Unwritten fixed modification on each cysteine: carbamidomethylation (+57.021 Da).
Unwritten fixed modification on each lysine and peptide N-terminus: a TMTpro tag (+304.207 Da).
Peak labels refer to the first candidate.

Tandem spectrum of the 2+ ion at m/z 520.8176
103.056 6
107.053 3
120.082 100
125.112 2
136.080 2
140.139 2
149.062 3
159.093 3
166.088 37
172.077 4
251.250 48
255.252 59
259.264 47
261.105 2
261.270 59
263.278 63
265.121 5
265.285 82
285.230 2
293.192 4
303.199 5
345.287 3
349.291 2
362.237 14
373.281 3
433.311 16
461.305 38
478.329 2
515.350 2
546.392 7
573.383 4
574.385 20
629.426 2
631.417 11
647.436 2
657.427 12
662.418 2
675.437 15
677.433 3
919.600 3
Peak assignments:
- 120.082: imm(F)
- 166.088: y1
- 362.237: b1
- 433.311: a2
- 461.305: b2
- 546.392: a3
- 574.385: b3
- 657.427: b4-H2O
- 675.437: b4
Leading candidate: GVLTLSF (good)
Formula: C43[13C]7H82N8[15N]2O13 | Monoisotopic mass: 1039.6238 Da | Intensity explained: 37% | Bonds covered: 5 of 6 | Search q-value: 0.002 | Precursor neutral mass: 1039.621 Da | Termini: one end was not made by the enzyme

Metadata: The sample was taken from Cricetulus griseus. The sample: run type: fraction series; strain: CHO-K1 GS; material: cells; extract: tryptic peptides, high pH reversed-phase fraction; fraction: fraction 4. Protein cleavage by trypsin. Instrument used: timsTOF Pro.